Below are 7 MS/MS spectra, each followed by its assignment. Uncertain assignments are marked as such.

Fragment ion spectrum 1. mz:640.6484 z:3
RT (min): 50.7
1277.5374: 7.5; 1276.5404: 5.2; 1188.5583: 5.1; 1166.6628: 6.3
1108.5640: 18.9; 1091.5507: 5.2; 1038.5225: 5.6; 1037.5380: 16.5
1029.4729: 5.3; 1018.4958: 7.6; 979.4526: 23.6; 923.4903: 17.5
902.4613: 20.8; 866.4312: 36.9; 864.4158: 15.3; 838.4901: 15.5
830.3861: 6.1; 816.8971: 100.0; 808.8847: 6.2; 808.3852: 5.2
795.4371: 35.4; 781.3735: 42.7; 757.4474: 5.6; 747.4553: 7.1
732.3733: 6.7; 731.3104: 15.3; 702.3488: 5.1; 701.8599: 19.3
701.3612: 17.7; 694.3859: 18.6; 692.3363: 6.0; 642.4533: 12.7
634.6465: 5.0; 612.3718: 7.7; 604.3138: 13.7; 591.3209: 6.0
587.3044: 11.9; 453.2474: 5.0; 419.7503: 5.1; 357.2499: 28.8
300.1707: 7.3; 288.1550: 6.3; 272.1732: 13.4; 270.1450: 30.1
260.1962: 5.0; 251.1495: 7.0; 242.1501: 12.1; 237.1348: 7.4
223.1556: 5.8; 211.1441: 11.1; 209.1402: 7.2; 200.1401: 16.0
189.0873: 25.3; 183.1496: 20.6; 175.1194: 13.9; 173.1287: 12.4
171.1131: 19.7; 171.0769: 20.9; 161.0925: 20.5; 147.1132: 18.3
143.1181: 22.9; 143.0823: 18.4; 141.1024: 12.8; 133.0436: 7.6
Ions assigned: {"y1": 147.1132, "y2": 260.1962, "y3": 357.2499, "y5": 604.3138, "y6": 732.3733, "y10^2": 587.3044, "y12^2": 701.3612, "y13^2": 781.3735, "y14^2": 816.8971, "y15^2": 866.4312, "b2": 189.0873, "b3": 288.1550, "b11": 1188.5583, "y14-NH3^2": 808.3852, "b2-H2O": 171.0769, "b3-H2O": 270.1450, "a2": 161.0925, "precursor-H2O^3": 634.6465, "int VA-CO": 143.1181, "int VA": 171.1131, "int PI-CO": 183.1496, "int PI": 211.1441, "int LQ": 242.1501, "C(cam) immonium": 133.0436, "y12^2+i": 701.8599, "y14-NH3^2+i": 808.8847}
Top hit: STVAC[Carbamidomethyl]IDRN[Deamidated]GLQSC[Carbamidomethyl]PIK - very high, 99%

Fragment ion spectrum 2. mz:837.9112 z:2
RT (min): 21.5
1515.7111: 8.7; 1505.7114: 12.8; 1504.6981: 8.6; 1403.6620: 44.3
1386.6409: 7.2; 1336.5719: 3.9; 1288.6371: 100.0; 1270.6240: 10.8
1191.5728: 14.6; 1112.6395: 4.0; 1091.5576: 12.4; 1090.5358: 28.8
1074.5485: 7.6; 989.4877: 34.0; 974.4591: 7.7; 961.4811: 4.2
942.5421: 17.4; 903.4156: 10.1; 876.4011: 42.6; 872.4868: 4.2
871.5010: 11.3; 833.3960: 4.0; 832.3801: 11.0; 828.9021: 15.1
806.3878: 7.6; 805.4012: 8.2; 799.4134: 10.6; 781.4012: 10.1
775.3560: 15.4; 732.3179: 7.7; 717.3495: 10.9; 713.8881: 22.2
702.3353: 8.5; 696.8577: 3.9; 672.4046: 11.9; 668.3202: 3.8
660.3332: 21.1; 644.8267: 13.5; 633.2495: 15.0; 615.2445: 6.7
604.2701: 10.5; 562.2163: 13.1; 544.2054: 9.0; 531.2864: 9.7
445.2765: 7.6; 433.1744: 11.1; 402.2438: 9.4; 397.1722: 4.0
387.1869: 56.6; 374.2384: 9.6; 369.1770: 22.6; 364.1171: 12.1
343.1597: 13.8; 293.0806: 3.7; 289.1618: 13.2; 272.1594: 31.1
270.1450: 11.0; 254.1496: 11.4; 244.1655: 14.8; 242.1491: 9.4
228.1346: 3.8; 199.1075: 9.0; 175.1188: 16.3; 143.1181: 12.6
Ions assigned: {"y1": 175.1188, "y2": 289.1618, "y3": 402.2438, "y4": 531.2864, "y5": 660.3332, "y6": 775.3560, "y7": 876.4011, "y8": 989.4877, "y9": 1090.5358, "y10": 1191.5728, "y11": 1288.6371, "y11^2": 644.8267, "y12": 1403.6620, "y12^2": 702.3353, "y13": 1504.6981, "b2": 272.1594, "b3": 387.1869, "b7": 799.4134, "y11-H2O": 1270.6240, "b2-H2O": 254.1496, "b3-H2O": 369.1770, "b6-H2O": 668.3202, "b7-H2O": 781.4012, "a1": 143.1181, "a2": 244.1655, "precursor-H2O^2": 828.9021, "int PT": 199.1075, "int IN": 228.1346, "y13+i": 1505.7114}
Top hit: [Acetyl]-KTDPTTLTDEEINR - very high, 98%

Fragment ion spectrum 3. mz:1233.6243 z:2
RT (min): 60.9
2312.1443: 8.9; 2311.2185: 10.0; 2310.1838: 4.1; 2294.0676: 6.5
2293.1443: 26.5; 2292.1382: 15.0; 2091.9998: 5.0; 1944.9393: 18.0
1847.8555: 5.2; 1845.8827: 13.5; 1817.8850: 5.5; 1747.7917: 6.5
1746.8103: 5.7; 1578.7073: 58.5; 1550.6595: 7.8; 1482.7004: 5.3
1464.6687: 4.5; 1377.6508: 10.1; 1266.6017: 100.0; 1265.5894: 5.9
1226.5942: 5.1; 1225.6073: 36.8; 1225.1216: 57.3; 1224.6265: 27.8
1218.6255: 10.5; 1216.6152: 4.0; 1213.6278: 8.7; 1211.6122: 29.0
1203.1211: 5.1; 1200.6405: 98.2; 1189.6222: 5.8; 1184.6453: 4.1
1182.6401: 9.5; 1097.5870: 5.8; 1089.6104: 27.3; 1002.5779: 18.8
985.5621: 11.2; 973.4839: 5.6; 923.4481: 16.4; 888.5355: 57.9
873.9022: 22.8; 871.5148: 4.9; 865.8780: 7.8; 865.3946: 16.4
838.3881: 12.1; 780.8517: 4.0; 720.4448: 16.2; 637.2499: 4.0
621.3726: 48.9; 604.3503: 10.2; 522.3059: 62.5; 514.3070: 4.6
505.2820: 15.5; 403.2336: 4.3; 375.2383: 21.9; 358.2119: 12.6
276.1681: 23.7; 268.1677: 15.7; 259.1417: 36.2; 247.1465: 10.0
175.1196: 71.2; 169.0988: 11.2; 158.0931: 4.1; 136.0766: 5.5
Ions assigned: {"y1": 175.1196, "y2": 276.1681, "y3": 375.2383, "y4": 522.3059, "y5": 621.3726, "y6": 720.4448, "y8": 888.5355, "y9": 1002.5779, "y10": 1089.6104, "b11": 1377.6508, "b12": 1464.6687, "b13": 1578.7073, "b14^2": 838.3881, "b15": 1746.8103, "b15^2": 873.9022, "b16": 1845.8827, "b16^2": 923.4481, "b17": 1944.9393, "b18": 2091.9998, "b20": 2292.1382, "y1-NH3": 158.0931, "y2-NH3": 259.1417, "y3-NH3": 358.2119, "y4-NH3": 505.2820, "y5-NH3": 604.3503, "y8-NH3": 871.5148, "y9-NH3": 985.5621, "b13-H2O^2": 780.8517, "b15-NH3^2": 865.3946, "a16": 1817.8850, "precursor-H2O^2": 1224.6265, "precursor-NH3^2": 1225.1216, "int PA": 169.0988, "int VF": 247.1465, "int PAV": 268.1677, "Y immonium": 136.0766, "b20+i": 2293.1443}
Top hit: IKEYFYTSGKC[Carbamidomethyl]SNPAVVFVTR - high, 90%

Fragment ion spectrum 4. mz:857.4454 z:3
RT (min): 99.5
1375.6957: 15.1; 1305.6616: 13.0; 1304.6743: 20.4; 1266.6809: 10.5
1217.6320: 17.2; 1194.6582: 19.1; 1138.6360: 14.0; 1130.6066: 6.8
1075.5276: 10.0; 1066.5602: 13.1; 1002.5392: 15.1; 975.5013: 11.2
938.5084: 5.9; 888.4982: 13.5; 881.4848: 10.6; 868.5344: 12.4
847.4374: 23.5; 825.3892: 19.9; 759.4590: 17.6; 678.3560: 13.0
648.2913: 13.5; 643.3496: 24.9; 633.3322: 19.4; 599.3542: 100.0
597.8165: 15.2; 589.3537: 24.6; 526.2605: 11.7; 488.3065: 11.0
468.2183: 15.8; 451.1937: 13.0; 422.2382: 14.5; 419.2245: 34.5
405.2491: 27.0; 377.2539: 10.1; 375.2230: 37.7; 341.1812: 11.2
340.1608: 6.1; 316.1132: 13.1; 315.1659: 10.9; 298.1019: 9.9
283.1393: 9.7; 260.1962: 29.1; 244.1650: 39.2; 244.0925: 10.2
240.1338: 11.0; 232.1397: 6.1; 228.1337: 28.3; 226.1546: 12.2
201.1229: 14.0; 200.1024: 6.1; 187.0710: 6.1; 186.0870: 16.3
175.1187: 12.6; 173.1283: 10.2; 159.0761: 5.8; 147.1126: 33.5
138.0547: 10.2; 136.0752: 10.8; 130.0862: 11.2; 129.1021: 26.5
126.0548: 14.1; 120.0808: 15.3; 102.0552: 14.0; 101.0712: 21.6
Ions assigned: {"y1": 147.1126, "y2": 260.1962, "y3": 375.2230, "y4": 488.3065, "y5": 589.3537, "y7": 759.4590, "y8": 888.4982, "y9": 1002.5392, "y10": 1130.6066, "y11": 1217.6320, "y12": 1304.6743, "y13": 1375.6957, "b6": 599.3542, "b9": 881.4848, "b10": 938.5084, "b11": 1066.5602, "y1-H2O": 129.1021, "y1-NH3": 130.0862, "int PAN": 283.1393, "int PANG": 340.1608, "int PPPI": 405.2491, "int PANGQ": 468.2183, "Q immonium": 101.0712, "E immonium": 102.0552}
Top hit: PPPPPIPANGQQASSQNEGLTIDLK with an M+1 precursor - high, 90%

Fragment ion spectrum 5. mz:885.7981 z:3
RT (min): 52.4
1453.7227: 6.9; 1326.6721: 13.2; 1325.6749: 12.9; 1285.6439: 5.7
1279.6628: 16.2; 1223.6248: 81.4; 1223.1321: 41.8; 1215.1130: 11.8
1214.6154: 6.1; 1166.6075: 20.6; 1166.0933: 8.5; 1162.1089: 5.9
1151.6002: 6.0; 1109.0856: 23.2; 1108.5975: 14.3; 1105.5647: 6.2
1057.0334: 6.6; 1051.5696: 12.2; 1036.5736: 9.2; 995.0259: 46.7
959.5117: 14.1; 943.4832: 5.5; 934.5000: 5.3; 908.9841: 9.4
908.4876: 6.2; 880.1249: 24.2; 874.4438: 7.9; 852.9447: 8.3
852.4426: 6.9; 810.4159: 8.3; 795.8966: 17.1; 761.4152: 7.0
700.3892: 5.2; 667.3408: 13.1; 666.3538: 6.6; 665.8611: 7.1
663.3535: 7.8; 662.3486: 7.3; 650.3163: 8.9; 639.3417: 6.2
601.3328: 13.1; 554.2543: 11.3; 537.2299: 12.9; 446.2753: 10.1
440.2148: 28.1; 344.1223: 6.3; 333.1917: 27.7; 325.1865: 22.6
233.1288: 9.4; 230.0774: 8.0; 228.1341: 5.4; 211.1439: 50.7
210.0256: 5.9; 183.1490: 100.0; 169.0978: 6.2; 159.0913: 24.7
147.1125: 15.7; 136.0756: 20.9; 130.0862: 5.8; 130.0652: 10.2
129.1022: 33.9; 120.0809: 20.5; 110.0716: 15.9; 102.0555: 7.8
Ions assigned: {"y1": 147.1125, "y2": 333.1917, "y3": 446.2753, "y5": 662.3486, "y6": 761.4152, "y7": 908.4876, "y8": 1036.5736, "y9": 1151.6002, "y11": 1325.6749, "y11^2": 663.3535, "y12": 1453.7227, "y13^2": 795.8966, "y14^2": 852.4426, "y15^2": 908.9841, "y16^2": 959.5117, "y17^2": 995.0259, "y18^2": 1051.5696, "y19^2": 1108.5975, "y20^2": 1166.0933, "y21^2": 1223.1321, "y22^2": 1279.6628, "b2": 211.1439, "b3": 325.1865, "b4": 440.2148, "b5": 554.2543, "b6": 667.3408, "b12^2": 665.8611, "b15^2": 810.4159, "b16^2": 874.4438, "b20^2": 1105.5647, "b21^2": 1162.1089, "y1-H2O": 129.1022, "y1-NH3": 130.0862, "y21-NH3^2": 1214.6154, "b5-NH3": 537.2299, "b6-NH3": 650.3163, "b9-H2O": 934.5000, "a2": 183.1490, "a6": 639.3417, "precursor-NH3^3": 880.1249, "int LN": 228.1341, "int ND": 230.0774, "int NDN": 344.1223, "E immonium": 102.0555, "H immonium": 110.0716, "F immonium": 120.0809, "W immonium": 159.0913, "y14^2+i": 852.9447, "y21-NH3^2+i": 1215.1130, "y21^2+i": 1223.6248, "y11+i": 1326.6721}
Top hit: PLNDNIATLLHQSSDKFVSELWK - very high, 99%

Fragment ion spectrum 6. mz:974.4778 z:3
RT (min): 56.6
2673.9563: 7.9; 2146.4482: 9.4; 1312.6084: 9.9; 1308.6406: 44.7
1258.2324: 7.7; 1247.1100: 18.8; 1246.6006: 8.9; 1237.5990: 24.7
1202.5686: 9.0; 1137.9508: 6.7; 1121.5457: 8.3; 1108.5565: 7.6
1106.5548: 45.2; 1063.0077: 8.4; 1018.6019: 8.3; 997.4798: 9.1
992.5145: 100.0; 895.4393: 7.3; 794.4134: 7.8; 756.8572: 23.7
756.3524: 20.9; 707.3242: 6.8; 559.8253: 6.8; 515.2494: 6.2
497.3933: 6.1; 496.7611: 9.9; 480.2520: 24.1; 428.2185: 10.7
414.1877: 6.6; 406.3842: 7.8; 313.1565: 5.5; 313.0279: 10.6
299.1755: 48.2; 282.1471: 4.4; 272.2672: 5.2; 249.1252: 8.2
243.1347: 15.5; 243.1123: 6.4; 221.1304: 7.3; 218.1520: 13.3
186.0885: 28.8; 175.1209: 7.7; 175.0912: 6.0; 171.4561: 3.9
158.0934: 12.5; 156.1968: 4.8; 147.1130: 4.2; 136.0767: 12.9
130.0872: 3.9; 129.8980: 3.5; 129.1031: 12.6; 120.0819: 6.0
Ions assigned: {"y1": 147.1130, "y2": 218.1520, "y4": 480.2520, "y7": 794.4134, "y9": 992.5145, "y9^2": 496.7611, "y10": 1106.5548, "y11": 1237.5990, "y12": 1308.6406, "b21^2": 1121.5457, "y1-H2O": 129.1031, "y1-NH3": 130.0872, "int QVA": 299.1755, "int NPT": 313.1565, "int AMNP": 414.1877, "F immonium": 120.0819}
Top hit: TDTERLIGDAAKN[Deamidated]QVAMNPTNTVFDAK - low, 60% or TDTERLIGDAAKNQ[Deamidated]VAMNPTNTVFDAK - very low, 15% or TDTERLIGDAAKNQVAMNPTNTVFDAK with an M+1 precursor - very low, 15%

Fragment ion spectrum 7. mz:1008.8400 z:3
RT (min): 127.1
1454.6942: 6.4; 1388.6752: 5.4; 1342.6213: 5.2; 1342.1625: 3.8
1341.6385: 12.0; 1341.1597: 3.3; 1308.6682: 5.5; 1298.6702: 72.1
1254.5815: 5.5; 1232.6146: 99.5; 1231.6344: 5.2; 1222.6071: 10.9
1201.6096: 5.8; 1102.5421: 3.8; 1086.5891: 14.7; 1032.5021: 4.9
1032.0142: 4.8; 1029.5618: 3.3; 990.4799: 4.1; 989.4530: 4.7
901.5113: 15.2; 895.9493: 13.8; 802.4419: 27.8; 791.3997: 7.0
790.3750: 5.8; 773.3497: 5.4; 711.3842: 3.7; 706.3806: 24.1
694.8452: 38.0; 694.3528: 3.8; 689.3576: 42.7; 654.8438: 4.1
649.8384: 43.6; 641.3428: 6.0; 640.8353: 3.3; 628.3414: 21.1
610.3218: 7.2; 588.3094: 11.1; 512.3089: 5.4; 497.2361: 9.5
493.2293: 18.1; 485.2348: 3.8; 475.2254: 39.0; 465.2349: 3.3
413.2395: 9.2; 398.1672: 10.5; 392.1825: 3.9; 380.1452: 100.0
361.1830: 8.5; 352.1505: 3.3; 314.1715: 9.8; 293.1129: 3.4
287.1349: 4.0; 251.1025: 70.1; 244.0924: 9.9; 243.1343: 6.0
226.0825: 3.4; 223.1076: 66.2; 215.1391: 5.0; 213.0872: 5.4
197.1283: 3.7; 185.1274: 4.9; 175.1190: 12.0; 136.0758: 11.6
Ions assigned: {"y1": 175.1190, "y4": 475.2254, "y5": 588.3094, "y6": 689.3576, "y7": 802.4419, "y8": 901.5113, "y9": 1029.5618, "y10": 1086.5891, "y11": 1201.6096, "y12": 1298.6702, "y12^2": 649.8384, "y13^2": 706.3806, "y16^2": 895.9493, "y2-NH3": 287.1349, "y12-H2O^2": 640.8353, "b19-H2O^2": 989.4530, "int SYE": 380.1452, "int PDGQ": 398.1672, "int SYEL": 493.2293, "int PDGQV": 497.2361, "int PDGQVI": 610.3218, "Y immonium": 136.0758}
Top hit: [Acetyl]-MATVASSSSLEKSYELPDGQVITIGNER - moderate, 80% or MATVASSSSLEK[Acetyl]SYELPDGQVITIGNER - very low, 10%
These differ only in where the modification sits.

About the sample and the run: The biological source of the sample is Homo sapiens. Spectra were acquired by HCD fragmentation.